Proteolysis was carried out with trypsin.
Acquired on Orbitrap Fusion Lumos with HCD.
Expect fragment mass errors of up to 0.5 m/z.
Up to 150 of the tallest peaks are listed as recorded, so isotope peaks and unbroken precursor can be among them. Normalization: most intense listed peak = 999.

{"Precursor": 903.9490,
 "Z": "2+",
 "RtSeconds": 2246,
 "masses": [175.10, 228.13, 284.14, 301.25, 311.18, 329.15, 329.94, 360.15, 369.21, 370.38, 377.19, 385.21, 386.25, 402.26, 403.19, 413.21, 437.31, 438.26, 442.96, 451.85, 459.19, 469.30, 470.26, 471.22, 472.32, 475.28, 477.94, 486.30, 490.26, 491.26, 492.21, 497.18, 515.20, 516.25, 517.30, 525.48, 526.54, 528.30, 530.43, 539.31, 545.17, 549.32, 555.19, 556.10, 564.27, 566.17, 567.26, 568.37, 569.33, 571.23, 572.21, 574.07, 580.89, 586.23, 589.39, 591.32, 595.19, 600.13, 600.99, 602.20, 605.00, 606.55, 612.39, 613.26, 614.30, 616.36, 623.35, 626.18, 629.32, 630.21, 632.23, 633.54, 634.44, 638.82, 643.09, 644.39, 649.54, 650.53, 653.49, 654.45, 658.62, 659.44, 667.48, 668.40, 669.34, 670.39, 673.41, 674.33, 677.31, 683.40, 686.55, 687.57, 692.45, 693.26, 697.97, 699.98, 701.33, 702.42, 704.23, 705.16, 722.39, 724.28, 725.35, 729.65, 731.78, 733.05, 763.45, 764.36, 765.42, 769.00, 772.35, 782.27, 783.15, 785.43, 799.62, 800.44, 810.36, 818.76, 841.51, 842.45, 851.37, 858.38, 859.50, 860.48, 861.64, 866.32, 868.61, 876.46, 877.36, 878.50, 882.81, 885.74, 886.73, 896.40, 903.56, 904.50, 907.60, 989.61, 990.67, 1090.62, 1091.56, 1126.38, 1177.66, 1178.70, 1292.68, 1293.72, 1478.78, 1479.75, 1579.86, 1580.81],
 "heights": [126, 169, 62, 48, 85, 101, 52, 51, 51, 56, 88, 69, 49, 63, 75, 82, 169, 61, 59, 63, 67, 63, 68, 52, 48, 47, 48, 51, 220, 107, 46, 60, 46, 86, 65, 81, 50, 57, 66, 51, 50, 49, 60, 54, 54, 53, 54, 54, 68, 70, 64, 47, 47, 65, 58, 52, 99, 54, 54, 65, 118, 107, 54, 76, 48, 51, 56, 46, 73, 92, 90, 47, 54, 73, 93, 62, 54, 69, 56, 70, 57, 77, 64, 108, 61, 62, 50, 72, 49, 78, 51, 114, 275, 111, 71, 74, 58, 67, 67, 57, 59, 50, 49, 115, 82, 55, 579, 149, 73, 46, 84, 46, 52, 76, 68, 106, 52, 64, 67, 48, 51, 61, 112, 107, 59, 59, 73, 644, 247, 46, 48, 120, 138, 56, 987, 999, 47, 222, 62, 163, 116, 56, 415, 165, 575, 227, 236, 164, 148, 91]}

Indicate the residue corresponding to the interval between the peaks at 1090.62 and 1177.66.
The gap is 87.04, which matches serine (S), residue mass 87.03.

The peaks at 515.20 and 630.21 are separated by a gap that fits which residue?
A residue mass of 115.03, that of aspartate (D), matches the observed gap of 115.01.

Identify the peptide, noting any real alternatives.
  LNTWDSTILASDISDR | confident

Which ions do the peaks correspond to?
175.10 is y(1), 228.13 is b(2), 301.25 is a(3), 311.18 is b(3)-H2O, 329.15 is b(3), 360.15 is y(3)-NH3, 377.19 is y(3), 486.30 is y(9)-H2O++, 490.26 is y(4), 515.20 is b(4), 589.39 is y(11)++, 612.39 is b(5)-H2O, 613.26 is b(5)-NH3, 630.21 is b(5), 674.33 is y(6)-H2O, 692.45 is y(6), 693.26 is y(6) isotope, 763.45 is y(7), 764.36 is y(7) isotope, 800.44 is b(7)-H2O, 859.50 is y(8)-NH3, 876.46 is y(8), 877.36 is y(8) isotope, 989.61 is y(9), 990.67 is y(9) isotope, 1090.62 is y(10), 1091.56 is y(10) isotope, 1177.66 is y(11), 1178.70 is y(11) isotope, 1292.68 is y(12), 1293.72 is y(12) isotope, 1478.78 is y(13), 1479.75 is y(13) isotope, 1579.86 is y(14), 1580.81 is y(14) isotope

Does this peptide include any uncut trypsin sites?
Missed cleavages: none.

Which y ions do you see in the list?
y1, y3, y4, y6, y7, y8, y9, y10, y11, y12, y13 and y14.

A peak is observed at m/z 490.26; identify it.
What appears at m/z 490.26 is y(4), namely the last 4 residues (ISDR), charge 1+.

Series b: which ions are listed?
b2, b3, b4 and b5.